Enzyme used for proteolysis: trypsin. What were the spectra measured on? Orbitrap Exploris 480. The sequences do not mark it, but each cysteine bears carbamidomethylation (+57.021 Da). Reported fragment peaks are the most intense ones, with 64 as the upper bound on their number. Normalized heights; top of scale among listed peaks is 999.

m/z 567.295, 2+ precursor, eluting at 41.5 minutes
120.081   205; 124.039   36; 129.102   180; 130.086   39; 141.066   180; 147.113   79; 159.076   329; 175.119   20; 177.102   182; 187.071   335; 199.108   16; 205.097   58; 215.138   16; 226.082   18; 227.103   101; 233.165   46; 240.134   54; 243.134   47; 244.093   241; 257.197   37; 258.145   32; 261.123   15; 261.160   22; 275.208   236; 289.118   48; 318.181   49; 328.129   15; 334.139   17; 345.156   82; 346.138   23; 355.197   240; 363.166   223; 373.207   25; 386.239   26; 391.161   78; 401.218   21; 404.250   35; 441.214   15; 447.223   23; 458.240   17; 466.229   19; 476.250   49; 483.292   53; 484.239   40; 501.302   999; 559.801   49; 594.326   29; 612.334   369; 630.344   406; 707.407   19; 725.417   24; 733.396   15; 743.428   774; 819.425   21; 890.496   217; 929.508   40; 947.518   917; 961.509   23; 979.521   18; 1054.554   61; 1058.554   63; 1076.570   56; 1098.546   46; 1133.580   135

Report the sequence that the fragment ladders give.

The precursor at m/z 567.295 with charge 2+ has a neutral mass of 1132.575 Da.

y series from the C-terminal end, starting value H2O + H+ (19.018):
y1 147.113: +128.095 = K
y2 275.208: +128.095 = K
y3 404.250: +129.042 = E
y4 501.302: +97.052 = P
y5 630.344: +129.042 = E
y6 743.428: +113.084 = L/I
y7 890.496: +147.068 = F
y8 947.518: +57.022 = G
y9 1076.570: +129.052 = E
Last y ion to MH+: 57.01 = G

b ladder from the N-terminus, baseline proton = 1.007:
b 187.071: +186.064 = possibly W, or A + D, or E + G (order not shown)
b 244.093: +57.022 = G
b 391.161: +147.068 = F

Answer: the peptide is GEGFIEPEKK, with calculated mass 1132.576 Da. Telling L from I takes more than these masses.

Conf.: near certain
Ion assignments:
- y1, 147.113
- y2, 275.208
- y3, 404.250
- y4, 501.302
- y5, 630.344
- y6, 743.428
- y7, 890.496
- y8, 947.518
- y9, 1076.570
- b2, 187.071
- b3, 244.093
- b4, 391.161
- y1-H2O, 129.102
- y1-NH3, 130.086
- y2-H2O, 257.197
- y3-H2O, 386.239
- y4-H2O, 483.292
- y5-H2O, 612.334
- y6-H2O, 725.417
- y8-H2O, 929.508
- y9-H2O, 1058.554
- b3-H2O, 226.082
- a2, 159.076
- a4, 363.166
- prec, 1133.580
- int(GF-CO), 177.102
- int(EP-CO), 199.108
- int(GF), 205.097
- int(IE-CO), 215.138
- int(EP), 227.103
- int(FI-CO), 233.165
- int(EK-H2O), 240.134
- int(IE), 243.134
- int(EK), 258.145
- int(FI), 261.160
- int(GFI), 318.181
- int(EGF), 334.139
- int(PEK), 355.197
- int(EGFI), 447.223
- int(EPEK), 484.239
- Imm-F, 120.081